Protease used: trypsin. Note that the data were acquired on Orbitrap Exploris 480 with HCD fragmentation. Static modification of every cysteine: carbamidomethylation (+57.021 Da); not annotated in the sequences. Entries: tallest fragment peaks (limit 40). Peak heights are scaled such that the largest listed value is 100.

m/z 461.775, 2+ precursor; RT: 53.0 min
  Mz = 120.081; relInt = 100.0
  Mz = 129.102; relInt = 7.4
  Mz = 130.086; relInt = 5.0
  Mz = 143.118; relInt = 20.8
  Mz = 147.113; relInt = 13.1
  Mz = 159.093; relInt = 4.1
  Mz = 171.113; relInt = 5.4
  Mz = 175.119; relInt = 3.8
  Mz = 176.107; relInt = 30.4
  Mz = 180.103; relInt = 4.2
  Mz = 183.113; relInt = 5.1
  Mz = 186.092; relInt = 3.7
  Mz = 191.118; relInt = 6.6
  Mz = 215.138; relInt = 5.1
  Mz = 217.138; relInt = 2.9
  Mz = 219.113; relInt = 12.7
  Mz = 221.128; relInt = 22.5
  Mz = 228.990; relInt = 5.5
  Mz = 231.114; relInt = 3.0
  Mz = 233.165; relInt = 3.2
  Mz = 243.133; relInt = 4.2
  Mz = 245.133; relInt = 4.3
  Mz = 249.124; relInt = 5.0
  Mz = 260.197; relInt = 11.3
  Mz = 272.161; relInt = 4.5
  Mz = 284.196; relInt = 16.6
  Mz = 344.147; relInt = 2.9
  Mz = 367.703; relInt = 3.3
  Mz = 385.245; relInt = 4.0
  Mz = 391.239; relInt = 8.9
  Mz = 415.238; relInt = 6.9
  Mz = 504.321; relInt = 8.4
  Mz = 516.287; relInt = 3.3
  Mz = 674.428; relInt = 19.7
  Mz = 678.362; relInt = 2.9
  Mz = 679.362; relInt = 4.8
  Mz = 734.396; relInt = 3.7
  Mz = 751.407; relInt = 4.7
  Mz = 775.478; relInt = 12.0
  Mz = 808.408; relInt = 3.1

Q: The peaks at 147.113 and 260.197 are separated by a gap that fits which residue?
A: The gap equals 113.084 and corresponds to leucine or isoleucine (L/I), which has a residue mass of 113.084.

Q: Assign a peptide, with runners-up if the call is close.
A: FTGILMIK
How sure: confident, 99%

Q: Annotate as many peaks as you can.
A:
120.08  immonium F
129.10  y1-H2O
130.09  y1-NH3
143.12  internal GI-CO
147.11  y1
171.11  internal GI
217.14  internal LM-CO
221.13  a2
231.11  b2-H2O
245.13  internal LM
249.12  b2
260.20  y2
272.16  internal TGI
284.20  internal GIL
385.25  internal TGIL
391.24  y3
415.24  internal GILM
504.32  y4
674.43  y6
775.48  y7

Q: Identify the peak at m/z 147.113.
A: You are looking at y1 at m/z 147.113, which corresponds to the last residue (K), charge 1+.

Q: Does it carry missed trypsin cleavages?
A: No site was missed.